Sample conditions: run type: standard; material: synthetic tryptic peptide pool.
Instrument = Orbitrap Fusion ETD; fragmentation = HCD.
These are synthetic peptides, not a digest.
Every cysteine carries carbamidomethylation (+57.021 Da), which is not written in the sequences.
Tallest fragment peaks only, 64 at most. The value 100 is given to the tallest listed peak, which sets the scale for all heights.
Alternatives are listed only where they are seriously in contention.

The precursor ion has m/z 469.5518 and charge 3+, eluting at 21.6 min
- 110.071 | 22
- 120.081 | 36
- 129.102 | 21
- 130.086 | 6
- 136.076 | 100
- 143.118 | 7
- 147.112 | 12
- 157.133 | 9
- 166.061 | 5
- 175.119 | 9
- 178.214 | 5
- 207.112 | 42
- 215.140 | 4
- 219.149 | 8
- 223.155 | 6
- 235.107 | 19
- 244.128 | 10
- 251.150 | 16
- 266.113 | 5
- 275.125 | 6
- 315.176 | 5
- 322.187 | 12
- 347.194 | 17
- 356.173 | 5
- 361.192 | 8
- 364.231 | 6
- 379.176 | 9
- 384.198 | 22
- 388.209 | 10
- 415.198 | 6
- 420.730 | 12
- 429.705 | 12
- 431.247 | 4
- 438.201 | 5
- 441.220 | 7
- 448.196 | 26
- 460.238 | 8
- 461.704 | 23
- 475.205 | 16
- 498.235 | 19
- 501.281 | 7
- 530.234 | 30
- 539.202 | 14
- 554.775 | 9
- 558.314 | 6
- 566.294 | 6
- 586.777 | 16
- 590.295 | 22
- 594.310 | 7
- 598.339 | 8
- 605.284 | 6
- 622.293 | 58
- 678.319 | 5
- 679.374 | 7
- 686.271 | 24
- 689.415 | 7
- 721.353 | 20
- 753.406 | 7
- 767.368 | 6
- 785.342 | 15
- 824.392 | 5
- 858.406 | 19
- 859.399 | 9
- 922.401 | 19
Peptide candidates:
* YALHHVFCGM(+15.99)R (confident, 99%)
PTMs: oxidation on M10
Molecular formula: C62H91N19O15S2
Monoisotopic mass: 1405.6383 Da
Explained intensity: 63%
Backbone bonds with an ion: 9 of 10
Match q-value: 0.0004
Measured neutral mass: 1405.634 Da
Stretches of unproven order: G9-M10
Identified fragments:
imm. H	110.071
imm. F	120.081
imm. Y	136.076
y1	175.119
a2	207.112
internal-LH-CO	223.155
b2	235.107
internal-LH	251.150
internal-HH	275.125
y3-CH4SO	315.176
internal-ALH	322.187
b6^2	361.192
y3	379.176
internal-HVF	384.198
internal-LHH	388.209
y10^3	415.198
y7-CH4SO^2	429.705
y7^2	461.704
y4-CH4SO	475.205
y8-CH4SO^2	498.235
y8^2	530.234
y4	539.202
y9-CH4SO^2	554.775
y9^2	586.777
y5	686.271
y6-CH4SO	721.353
y6	785.342
y7-CH4SO	858.406
y7-CH4SO 13C	859.399
y7	922.401